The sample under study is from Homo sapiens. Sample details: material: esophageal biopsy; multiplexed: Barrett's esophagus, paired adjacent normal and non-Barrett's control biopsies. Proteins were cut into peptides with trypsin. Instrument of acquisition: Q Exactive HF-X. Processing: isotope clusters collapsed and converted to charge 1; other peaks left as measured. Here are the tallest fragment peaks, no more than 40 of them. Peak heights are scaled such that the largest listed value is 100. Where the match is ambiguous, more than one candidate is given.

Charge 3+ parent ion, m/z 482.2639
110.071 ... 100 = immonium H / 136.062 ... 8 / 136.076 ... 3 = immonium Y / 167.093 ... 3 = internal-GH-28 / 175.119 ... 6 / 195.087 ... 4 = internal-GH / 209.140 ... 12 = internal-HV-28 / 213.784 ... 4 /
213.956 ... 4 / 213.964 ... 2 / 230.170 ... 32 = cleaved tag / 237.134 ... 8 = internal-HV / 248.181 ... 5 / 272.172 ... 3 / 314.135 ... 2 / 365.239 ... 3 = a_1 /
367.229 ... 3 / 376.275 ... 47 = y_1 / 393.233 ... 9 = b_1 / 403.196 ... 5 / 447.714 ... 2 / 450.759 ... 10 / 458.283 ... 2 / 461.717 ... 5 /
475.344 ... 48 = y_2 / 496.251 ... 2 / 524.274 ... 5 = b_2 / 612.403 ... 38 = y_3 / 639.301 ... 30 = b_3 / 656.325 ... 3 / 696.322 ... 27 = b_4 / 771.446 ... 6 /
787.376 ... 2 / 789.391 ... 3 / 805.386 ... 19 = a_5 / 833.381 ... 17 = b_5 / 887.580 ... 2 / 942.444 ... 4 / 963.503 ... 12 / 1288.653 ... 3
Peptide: (+229.16)-YMDGHHVK(+229.16) [0.99]
Modifications: a TMT 6/10/11-plex tag on the N-terminus and a TMT 6/10/11-plex tag on K8; Formula: C59[13C]8H103N15[15N]2O16S; Calculated monoisotopic mass: 1443.7698 Da; Precursor mass error: +0.0 ppm; Matched intensity: 81%; Bonds covered: 7 of 7; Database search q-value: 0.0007; Organism: Homo sapiens